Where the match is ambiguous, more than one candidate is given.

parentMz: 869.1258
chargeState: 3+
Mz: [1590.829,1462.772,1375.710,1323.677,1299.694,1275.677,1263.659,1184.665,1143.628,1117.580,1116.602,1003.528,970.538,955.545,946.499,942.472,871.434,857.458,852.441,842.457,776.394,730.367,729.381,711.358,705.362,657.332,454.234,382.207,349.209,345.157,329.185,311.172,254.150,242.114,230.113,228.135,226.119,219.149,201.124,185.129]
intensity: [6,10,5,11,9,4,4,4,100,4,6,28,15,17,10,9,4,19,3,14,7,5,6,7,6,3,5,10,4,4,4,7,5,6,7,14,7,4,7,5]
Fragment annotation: 228.135 is b3, 329.185 is int(GSAL), 657.332 is y5, 852.441 is y14²⁺, 857.458 is y7, 970.538 is y8, 1003.528 is y18²⁺, 1184.665 is y10, 1299.694 is y11, 1462.772 is y12, 1590.829 is y13
Sequences that fit:
#1 GGIVTATSGSALQYDTLISLMEHLK	strong
Modifications: none | Molecular formula: C114H189N29O38S | Precursor error: +3.3 ppm | Bonds covered: 10 of 24 | Protein: E3 ubiquitin-protein ligase UBR4 isoform X1 (ubr4, A0AC58IL79) | Species: Danio rerio | Precursor neutral mass: 2604.356 Da | Order taken from the database: G1-I3, V4-T7, S8-A11, T16-L17, S19-L20, M21-K25

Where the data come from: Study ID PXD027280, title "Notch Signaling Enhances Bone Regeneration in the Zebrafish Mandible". The sample derives from Danio rerio. Protease used: trypsin. Acquisition instrument: Q Exactive HF. Fragments with a clear isotope pattern were recalculated as singly charged ions.